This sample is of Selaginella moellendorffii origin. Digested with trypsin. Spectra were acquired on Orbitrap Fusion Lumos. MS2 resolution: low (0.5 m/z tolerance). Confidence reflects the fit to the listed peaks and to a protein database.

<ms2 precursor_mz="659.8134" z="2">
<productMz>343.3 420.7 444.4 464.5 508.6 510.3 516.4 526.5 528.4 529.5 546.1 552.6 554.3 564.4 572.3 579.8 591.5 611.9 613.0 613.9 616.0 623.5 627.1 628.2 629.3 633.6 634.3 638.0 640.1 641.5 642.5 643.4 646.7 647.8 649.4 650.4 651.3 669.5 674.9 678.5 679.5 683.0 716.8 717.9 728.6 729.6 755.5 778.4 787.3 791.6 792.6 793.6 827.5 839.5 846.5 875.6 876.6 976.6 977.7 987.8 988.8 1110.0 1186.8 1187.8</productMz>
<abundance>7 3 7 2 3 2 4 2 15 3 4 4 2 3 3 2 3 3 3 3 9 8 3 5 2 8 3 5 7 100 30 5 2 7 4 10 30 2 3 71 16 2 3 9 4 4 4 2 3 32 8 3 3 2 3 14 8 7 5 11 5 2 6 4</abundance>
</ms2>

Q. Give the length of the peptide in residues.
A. The peptide is 12 residues long.

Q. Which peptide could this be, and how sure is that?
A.
  DSEPVLSM(+15.99)TPLN, secure

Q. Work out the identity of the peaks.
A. {"343.3": "y3", "444.4": "y4", "510.3": "b5-H2O", "528.4": "b5", "529.5": "b5 13C", "591.5": "y5", "623.5": "b6-H2O", "641.5": "b6", "642.5": "b6 13C", "651.3": "prec-H2O++", "678.5": "y6", "679.5": "y6 13C", "728.6": "b7", "791.6": "y7", "792.6": "y7 13C", "875.6": "b8", "876.6": "b8 13C", "976.6": "b9", "977.7": "b9 13C", "987.8": "y9", "988.8": "y9 13C"}

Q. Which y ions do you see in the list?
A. y3, y4, y5, y6, y7 and y9.

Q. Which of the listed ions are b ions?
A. b5, b6, b7, b8 and b9.